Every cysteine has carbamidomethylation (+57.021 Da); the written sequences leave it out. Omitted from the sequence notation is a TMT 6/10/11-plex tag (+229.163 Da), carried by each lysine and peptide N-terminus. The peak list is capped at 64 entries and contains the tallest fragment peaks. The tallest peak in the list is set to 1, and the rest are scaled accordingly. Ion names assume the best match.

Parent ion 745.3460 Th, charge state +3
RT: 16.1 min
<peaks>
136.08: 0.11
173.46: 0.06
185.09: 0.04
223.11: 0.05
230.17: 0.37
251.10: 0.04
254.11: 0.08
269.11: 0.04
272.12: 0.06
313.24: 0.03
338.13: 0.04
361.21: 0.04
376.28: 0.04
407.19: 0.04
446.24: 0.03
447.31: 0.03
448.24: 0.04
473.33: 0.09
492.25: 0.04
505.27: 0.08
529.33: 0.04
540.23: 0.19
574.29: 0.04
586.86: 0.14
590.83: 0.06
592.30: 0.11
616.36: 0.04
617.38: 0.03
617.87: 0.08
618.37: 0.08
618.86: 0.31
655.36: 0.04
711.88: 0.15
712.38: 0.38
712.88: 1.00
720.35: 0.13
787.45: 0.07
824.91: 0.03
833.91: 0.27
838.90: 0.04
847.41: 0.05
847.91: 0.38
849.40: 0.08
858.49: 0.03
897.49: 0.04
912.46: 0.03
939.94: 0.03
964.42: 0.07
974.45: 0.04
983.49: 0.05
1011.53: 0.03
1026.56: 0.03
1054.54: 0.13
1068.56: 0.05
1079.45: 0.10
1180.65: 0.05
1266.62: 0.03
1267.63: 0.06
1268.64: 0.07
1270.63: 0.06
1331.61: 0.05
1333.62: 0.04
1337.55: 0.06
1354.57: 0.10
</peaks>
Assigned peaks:
269.11,y2
540.23,y5
897.49,y6
1011.53,y7
1068.56,y8
448.24,b2
505.27,b3
592.30,b4
720.35,b5
849.40,b6
964.42,b7
1079.45,b8
1337.55,b11
847.91,b12^2
939.94,b14^2
251.10,y2-18
338.13,y3-18
574.29,b4-18
838.90,b12-18^2
974.45,b15-18^2
254.11,int(PSS-18)
272.12,int(PSS)
529.33,int(GNK)
616.36,int(SGNK)
136.08,imm(Y)
230.17,cleaved tag
Best match: SMGSQEDDSGNKPSSYS [0.98]
PTMs: only the fixed ones
Calculated mass: 2233.0211 Da
Precursor error: -2.2 ppm
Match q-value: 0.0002
Precursor neutral mass: 2233.016 Da
Stretches of unproven order: S1-M2, P13-S14, Y16-S17

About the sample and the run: Origin (species): Homo sapiens. Experimental condition: material: sperm from semen; clinical group: normal. The digesting enzyme was trypsin. Instrument used: Orbitrap Fusion. Fragmentation used: HCD.